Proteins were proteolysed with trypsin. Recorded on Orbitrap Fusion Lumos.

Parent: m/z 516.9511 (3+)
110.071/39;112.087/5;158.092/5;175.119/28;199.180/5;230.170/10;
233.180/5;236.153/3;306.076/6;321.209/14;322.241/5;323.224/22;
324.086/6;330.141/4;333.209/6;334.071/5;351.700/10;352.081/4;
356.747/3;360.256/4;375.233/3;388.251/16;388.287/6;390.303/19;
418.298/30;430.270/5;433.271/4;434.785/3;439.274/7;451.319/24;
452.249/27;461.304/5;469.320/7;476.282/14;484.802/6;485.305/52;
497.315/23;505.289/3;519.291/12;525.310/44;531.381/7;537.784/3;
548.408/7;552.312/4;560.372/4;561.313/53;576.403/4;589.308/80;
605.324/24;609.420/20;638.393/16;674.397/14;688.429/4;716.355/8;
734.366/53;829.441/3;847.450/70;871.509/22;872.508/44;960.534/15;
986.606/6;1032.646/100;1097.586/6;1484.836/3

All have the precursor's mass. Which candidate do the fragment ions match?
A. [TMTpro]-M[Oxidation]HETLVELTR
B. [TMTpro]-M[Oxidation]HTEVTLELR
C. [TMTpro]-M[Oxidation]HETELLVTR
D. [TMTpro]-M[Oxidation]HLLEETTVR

D
Matched fragment ions of the b and y series: 5 for A, 5 for B, 6 for C and 11 for D.

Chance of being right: 0.99
Peak identities: 589.308 b2 | 847.450 y7 | 561.313 a2 | 734.366 y6 | 525.310 b2-CH4SO | 110.071 immonium H | 175.119 y1 | 452.249 b1 | 605.324 y5 | 638.393 b3-CH4SO | 960.534 y8 | 476.282 y4 | 674.397 a3 | 351.700 b3^2+ | 716.355 y6-H2O | 1097.586 y9 | 158.092 y1-NH3 | 112.087 immonium R-NH3 | 829.441 y7-H2O | 375.233 y3